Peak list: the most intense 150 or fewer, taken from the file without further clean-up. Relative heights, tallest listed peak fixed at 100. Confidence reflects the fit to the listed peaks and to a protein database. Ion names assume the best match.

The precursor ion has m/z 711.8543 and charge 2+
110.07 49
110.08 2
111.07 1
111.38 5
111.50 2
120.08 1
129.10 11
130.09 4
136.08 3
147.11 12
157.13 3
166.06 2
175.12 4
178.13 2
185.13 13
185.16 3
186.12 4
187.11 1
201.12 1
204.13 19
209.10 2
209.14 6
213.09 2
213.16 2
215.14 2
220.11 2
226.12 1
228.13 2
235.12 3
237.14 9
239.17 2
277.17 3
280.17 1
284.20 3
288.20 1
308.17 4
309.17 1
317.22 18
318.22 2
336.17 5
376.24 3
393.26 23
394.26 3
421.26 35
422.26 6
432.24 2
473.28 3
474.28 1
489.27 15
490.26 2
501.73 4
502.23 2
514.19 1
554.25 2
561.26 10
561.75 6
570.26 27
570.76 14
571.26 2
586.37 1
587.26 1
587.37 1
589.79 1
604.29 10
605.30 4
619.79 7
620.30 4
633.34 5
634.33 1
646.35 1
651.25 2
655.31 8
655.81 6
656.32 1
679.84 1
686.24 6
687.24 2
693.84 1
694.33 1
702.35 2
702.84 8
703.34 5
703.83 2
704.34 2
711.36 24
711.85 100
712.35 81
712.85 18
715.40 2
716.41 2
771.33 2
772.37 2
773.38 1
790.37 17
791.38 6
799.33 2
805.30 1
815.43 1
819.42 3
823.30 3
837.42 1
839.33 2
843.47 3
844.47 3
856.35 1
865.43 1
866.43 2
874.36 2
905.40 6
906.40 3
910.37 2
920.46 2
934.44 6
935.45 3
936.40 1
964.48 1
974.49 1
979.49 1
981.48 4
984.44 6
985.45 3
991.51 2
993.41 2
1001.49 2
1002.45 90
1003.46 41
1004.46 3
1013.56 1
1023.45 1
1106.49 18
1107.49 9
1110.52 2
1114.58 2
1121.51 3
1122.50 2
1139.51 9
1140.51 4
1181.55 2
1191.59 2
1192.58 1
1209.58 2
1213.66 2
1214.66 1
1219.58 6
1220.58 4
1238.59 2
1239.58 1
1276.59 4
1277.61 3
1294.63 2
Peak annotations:
711.85 → parent++
1002.45 → y9+
712.35 → parent++ 13C
110.07 → imm(H)
1003.46 → y9+ 13C
421.26 → b4+
570.26 → y10++
393.26 → a4+
204.13 → y2+
317.22 → y3+
712.85 → parent++ 13C2
1106.49 → b10+
790.37 → y7+
489.27 → y5+
570.76 → y10++ 13C
185.13 → b2+
147.11 → y1+
129.10 → y1-H2O+
604.29 → y6+
561.26 → y10-H2O++
1107.49 → b10+ 13C
1139.51 → y10+
237.14 → internal-VH
655.31 → y12++
619.79 → y11++
905.40 → y8+
209.14 → internal-VH-CO
791.38 → y7+ 13C
984.44 → y9-H2O+
686.24 → internal-PDWN(+0.98)GD
934.44 → b8+
561.75 → y10-H2O++ 13C
1219.58 → b11+
422.26 → b4+ 13C
655.81 → y12++ 13C
633.34 → b6+
1220.58 → b11+ 13C
1140.51 → y10+ 13C
605.30 → y6+ 13C
130.09 → y1-NH3+
1276.59 → b12+
620.30 → y11++ 13C
501.73 → y9++
186.12 → y2-H2O+
308.17 → internal-AVH
1004.46 → y9+ 13C2
394.26 → a4+ 13C
235.12 → internal-HP
157.13 → a2+
1121.51 → y10-H2O+
284.20 → b3+
819.42 → b7+
906.40 → y8+ 13C
935.45 → b8+ 13C
985.45 → y9-H2O+ 13C
318.22 → y3+ 13C
432.24 → y4+
772.37 → y7-H2O+
213.09 → internal-PD
1191.59 → a11+
687.24 → internal-PDWN(+0.98)GD 13C
187.11 → y2-NH3+
514.19 → internal-PDWN(+0.98)
656.32 → y12++ 13C2
111.07 → imm(H) 13C
309.17 → internal-AVH 13C
Top hit: IAVHPDWN(+0.98)GDLGK (secure)
Mass error: +0.1 ppm; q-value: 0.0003; Precursor neutral mass: 1421.694 Da; Residues whose order the peaks leave open: none

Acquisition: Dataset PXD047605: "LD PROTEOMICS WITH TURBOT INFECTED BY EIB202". The sample analysed here came from Scophthalmus maximus. The proteins were cleaved with trypsin. Spectra were acquired by HCD fragmentation; the instrument was Q Exactive HF.